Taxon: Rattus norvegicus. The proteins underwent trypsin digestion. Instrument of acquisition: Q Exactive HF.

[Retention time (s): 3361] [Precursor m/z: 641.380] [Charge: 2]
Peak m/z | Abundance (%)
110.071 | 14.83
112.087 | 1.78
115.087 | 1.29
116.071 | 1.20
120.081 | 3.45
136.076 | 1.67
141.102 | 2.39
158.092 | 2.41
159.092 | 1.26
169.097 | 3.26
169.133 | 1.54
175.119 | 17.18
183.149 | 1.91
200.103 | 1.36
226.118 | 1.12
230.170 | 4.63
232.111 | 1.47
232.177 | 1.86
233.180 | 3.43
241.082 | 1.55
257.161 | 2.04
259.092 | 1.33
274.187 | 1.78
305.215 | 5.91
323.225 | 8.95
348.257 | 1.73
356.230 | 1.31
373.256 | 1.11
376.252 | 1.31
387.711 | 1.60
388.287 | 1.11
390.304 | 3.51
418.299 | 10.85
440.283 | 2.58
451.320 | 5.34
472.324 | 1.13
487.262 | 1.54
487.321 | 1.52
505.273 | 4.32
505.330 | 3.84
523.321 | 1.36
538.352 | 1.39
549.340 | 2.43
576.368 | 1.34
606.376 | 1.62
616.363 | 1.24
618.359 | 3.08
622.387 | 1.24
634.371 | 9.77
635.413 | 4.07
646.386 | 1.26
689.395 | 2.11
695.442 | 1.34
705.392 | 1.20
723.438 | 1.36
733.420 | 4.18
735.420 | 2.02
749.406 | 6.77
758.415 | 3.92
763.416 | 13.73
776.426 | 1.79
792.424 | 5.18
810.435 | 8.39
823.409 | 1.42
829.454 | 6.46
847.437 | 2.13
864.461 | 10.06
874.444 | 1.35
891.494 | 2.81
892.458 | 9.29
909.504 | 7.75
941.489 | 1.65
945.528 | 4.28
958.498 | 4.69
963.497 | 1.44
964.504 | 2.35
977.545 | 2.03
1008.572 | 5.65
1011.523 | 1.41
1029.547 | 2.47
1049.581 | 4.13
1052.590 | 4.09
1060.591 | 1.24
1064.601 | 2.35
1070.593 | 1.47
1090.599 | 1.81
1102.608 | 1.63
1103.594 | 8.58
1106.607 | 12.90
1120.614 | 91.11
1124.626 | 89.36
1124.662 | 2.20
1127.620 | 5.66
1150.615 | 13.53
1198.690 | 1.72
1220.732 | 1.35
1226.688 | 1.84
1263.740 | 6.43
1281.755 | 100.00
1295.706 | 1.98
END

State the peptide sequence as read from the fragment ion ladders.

The precursor, m/z 641.380 with charge state 2+, has neutral mass 1280.745 Da.

From the C-terminus, the y series, with water plus one proton (19.018) as its origin:
y1 175.119: +156.101 = R
y2 274.187: +99.068 = V
y3 373.256: +99.069 = V
y4 472.324: +99.068 = V
y6 646.386: +174.062 = possibly S + S
y7 733.420: +87.034 = S
y8 864.461: +131.041 = M
Between the last y ion and the whole peptide (MH+): 417.29 = L/I with the terminal +304.21

The b ladder begins at 1.007 (a proton) and is read from the N-terminus:
b1 418.299: +417.292 = L/I with the terminal +304.21
b2 549.340: +131.041 = M
b ion 810.435: +261.095 = tentatively C(+57.02) + T, or F + N, or M(+15.99) + N, order unknown
b ion 909.504: +99.069 = V
b ion 1008.572: +99.068 = V
From the last b ion to the whole peptide (MH+, less water): 255.17 = tentatively R + V, order unknown

The steps fix [TMTpro]-LMS<gap 174.062>VVVR, where a mass stands for residues that they leave open. L is written for L/I.

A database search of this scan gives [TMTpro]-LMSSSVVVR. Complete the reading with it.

174.062: SS, 174.064 by calculation
Peptide mass: 1280.745 Da (calculated).

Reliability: firm, 99%
Interpreted peaks: 175.12 -> y1, 274.19 -> y2, 373.26 -> y3, 472.32 -> y4, 646.39 -> y6, 733.42 -> y7, 864.46 -> y8, 418.30 -> b1, 549.34 -> b2, 810.44 -> b5, 909.50 -> b6, 1008.57 -> b7, 158.09 -> y1-17, 257.16 -> y2-17, 356.23 -> y3-17, 847.44 -> y8-17, 618.36 -> b3-18, 705.39 -> b4-18, 792.42 -> b5-18, 891.49 -> b6-18, 390.30 -> a1, 1281.76 -> parent, 112.09 -> imm. R-17, 305.22 -> tag ion